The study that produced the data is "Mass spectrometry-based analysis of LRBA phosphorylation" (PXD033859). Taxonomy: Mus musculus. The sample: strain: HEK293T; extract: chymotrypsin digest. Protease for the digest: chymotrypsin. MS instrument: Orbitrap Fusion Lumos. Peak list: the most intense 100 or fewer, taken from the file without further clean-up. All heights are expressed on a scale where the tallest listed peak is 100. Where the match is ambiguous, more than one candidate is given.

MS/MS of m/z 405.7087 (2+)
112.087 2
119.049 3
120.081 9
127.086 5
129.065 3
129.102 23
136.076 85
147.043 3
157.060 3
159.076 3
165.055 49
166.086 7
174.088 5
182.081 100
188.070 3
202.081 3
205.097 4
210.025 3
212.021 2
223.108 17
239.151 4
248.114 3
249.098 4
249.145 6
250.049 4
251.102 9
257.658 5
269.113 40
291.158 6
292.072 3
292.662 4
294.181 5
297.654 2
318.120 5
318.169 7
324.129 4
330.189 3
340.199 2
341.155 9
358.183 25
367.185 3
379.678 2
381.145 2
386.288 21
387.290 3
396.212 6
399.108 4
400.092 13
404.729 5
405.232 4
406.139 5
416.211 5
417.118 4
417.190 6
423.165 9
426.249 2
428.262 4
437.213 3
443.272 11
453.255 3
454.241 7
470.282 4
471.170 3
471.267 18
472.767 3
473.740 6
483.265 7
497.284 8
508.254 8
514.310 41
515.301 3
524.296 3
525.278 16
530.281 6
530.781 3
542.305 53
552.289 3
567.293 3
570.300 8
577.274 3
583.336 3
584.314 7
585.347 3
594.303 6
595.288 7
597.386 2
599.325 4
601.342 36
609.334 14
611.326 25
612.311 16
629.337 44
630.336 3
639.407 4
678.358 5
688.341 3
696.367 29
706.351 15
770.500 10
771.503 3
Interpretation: NSRLASY (prob. 0.98)
PTMs: none
Elemental formula: C34H55N11O12
Calculated mass: 809.4032 Da
Bonds covered: 6 of 6
Annotation:
182.08 → y1
136.08 → Y immonium
542.31 → b5
629.34 → b6
514.31 → a5
269.11 → y2
601.34 → a6
696.37 → y6
611.33 → b6-H2O
358.18 → b3
471.27 → b4
612.31 → b6-NH3
525.28 → b5-NH3
609.33 → y5
443.27 → a4
341.16 → b3-NH3
251.10 → y2-H2O
454.24 → b4-NH3
174.09 → a2
678.36 → y6-H2O
428.26 → int. SRLA
202.08 → b2
524.30 → b5-H2O
453.26 → b4-H2O
630.34 → b6 isotope
159.08 → int. AS
330.19 → a3
112.09 → R-NH3 immonium